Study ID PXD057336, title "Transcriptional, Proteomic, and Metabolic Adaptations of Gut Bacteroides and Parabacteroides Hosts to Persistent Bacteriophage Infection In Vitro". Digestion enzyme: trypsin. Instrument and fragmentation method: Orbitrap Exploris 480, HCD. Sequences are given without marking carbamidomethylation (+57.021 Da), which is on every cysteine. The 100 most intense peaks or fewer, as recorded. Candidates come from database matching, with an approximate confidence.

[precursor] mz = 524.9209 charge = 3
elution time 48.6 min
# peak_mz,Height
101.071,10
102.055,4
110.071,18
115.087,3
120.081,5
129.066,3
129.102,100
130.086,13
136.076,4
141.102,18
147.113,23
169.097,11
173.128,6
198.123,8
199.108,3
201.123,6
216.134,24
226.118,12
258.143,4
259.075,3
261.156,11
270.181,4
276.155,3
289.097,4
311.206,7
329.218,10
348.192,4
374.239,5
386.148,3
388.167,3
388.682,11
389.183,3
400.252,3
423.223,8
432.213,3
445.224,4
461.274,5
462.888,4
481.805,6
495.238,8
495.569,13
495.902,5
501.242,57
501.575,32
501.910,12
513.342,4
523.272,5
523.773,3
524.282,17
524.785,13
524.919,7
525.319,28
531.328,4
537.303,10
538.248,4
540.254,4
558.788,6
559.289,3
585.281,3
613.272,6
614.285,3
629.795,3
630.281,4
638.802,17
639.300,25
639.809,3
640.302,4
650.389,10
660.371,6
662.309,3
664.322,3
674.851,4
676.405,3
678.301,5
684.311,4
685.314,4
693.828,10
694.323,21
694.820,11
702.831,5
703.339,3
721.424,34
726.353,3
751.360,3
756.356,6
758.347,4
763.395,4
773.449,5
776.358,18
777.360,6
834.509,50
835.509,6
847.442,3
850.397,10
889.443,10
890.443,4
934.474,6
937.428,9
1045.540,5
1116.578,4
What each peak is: y1 +K 147.113, y2 +E 276.155, y3 +F 423.223, y4 +D 538.248, y5 +T 639.300, y6 +H 776.358, y6 2+ 388.682, y7 +I 889.443, y7 2+ 445.224, y9 +GV 1045.540, y9 2+ 523.272, y10 +A 1116.578, y10 2+ 558.788, y11 2+ +C 638.802, y12 2+ +Q 702.831, y13 2+ +P 751.360, y13 3+ 501.242, b2 +AP 169.097, b7 684.311, y1-H2O 129.102, y1-NH3 130.086, y2-H2O 258.143, y6-H2O 758.347, y11-H2O 2+ 629.795, y12-H2O 2+ 693.828, y12-NH3 2+ 694.323, a2 141.102, p 3+ 524.919, internal GVI 270.181, internal CAG 289.097, internal PQC 386.148, internal CAGV 388.167, internal PQCAGV 613.272, imm Q 101.071, imm E 102.055, imm H 110.071, imm F 120.081, y6 2+ isotope 389.183, y13 3+ isotope 501.575, y13 3+ 2nd isotope 501.910, y9 2+ isotope 523.773, y10 2+ isotope 559.289, y5 isotope 640.302, y12-NH3 2+ isotope 694.820, y12 2+ isotope 703.339, y6 isotope 777.360, y7 isotope 890.443
Proposed peptides:
1. APQCAGVIHTDFEK	99%
Calculated monoisotopic mass: 1571.7402 Da
Order not shown by the fragments: G6-V7
Looks chimeric with: SKLALYINK, 2+, precursor 525.32. Ions: b2 216.134, y2 261.156, b3 329.218, y3 374.239, b4 400.252, b5 513.342, y4 537.303, y5 650.389, b6 676.405, y6 721.424, y7 834.509